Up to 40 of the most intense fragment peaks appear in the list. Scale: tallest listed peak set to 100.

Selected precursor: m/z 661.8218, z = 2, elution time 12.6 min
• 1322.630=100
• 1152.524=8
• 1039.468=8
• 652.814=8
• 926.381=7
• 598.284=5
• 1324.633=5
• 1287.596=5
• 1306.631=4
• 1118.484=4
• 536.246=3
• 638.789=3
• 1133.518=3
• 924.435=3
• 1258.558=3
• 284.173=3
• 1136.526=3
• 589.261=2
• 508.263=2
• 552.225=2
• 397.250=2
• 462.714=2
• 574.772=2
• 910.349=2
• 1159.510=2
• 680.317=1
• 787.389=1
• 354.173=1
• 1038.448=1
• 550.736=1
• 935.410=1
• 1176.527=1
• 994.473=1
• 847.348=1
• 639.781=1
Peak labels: 284.173 y2; 397.250 y3; 787.389 y7; 924.435 y8; 462.714 y8^2; 1152.524 y11; 680.317 b8; 926.381 b10; 1039.468 b11; 1176.527 b12; 1159.510 b12-NH3; 652.814 parent-H2O^2; 1322.630 parent
Candidate: GLNGGHSGMDIHK, almost certain, 99%
Mods: none | Molecular formula: C54H87N19O18S | Precursor error: +7.0 ppm | Measured neutral mass: 1321.629 Da | Residues the ladder does not order: G1-L2, N3-G5, S7-G8, M9-D10

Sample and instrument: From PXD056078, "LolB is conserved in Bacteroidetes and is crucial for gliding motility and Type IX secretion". Material from Flavobacterium johnsoniae was analysed. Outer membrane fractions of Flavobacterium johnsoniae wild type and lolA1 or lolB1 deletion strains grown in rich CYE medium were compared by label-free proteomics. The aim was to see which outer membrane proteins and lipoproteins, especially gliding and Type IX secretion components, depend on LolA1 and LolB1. Digestion enzyme: trypsin. MS used: timsTOF Pro.